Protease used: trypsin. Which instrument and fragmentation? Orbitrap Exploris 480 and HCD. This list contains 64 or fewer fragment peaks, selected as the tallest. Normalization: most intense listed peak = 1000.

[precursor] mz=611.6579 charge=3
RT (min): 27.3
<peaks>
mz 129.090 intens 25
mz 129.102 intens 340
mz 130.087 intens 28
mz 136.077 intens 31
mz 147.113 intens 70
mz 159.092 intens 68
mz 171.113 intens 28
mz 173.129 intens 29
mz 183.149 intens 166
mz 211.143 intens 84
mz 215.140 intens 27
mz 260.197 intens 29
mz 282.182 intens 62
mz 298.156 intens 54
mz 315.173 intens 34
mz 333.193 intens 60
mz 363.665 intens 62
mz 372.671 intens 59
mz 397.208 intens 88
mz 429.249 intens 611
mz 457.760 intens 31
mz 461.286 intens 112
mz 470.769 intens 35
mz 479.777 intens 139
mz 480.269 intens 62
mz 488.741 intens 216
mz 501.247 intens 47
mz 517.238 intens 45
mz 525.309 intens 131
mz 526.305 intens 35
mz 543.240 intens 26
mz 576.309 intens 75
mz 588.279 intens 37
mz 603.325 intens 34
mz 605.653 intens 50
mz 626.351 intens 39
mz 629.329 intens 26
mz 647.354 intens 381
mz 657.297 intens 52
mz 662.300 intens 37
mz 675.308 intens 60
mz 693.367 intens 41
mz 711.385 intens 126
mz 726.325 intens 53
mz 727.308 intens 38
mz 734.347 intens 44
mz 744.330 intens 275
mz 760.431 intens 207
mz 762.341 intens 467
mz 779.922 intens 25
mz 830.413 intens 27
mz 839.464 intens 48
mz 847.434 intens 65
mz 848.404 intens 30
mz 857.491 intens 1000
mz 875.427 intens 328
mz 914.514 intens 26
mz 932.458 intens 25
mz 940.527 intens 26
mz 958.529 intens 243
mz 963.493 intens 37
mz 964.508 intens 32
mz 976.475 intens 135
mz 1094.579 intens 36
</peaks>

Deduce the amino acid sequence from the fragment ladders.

The precursor is at m/z 611.6579, its charge is 3+, and its neutral mass is 1831.952 Da.

Here is the y series, read from the C-terminus and starting from water plus a proton (19.018):
y1 147.113: +128.095 = K
y2 333.193: +186.080 = W
y3 461.286: +128.093 = K
y4 576.309: +115.023 = D
y5 647.354: +71.045 = A
y6 760.431: +113.077 = L/I
y7 857.491: +97.060 = P
y8 958.529: +101.038 = T
Step from the final y ion to the whole peptide (MH+): 874.43 = an unresolved gap

Beginning at a proton (1.007), read the b ions from the N-terminus:
b? 517.238: +516.231 = an unresolved gap
b? 588.279: +71.041 = A
b? 675.308: +87.029 = S
b? 762.341: +87.033 = S
b? 875.427: +113.086 = L/I
b? 976.475: +101.048 = T

Sequence with mass gaps: {516.231}ASSLTPLADKWK. Read L as L or I.

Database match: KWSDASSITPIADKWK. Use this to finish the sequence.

KWSD accounts for the 516.231 gap (calc. 516.233).
Its calculated mass is 1831.947 Da, and the precursor gives 1831.952.

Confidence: 99%
Labelled peaks: y1-H2O at 129.102, y1-NH3 at 130.087, y1 at 147.113, W immonium at 159.092, int PI-CO at 183.149, int PI at 211.143, int IT at 215.140, int PIA at 282.182, b2-NH3 at 298.156, y5-H2O^2 at 315.173, y2 at 333.193, b7-H2O^2 at 372.671, int PIAD at 397.208, y7^2 at 429.249, y3 at 461.286, y8-H2O^2 at 470.769, y8^2 at 479.777, b9^2 at 488.741, int ADKW at 501.247, b4 at 517.238, y4 at 576.309, b5 at 588.279, p-H2O^3 at 605.653, b12^2 at 629.329, y5 at 647.354, b6-H2O at 657.297, b6 at 675.308, int PIADKW at 711.385, a7 at 734.347, b7-H2O at 744.330, y6 at 760.431, b7 at 762.341, a8 at 847.434, y7 at 857.491, b8 at 875.427, y8-H2O at 940.527, y8 at 958.529, b9 at 976.475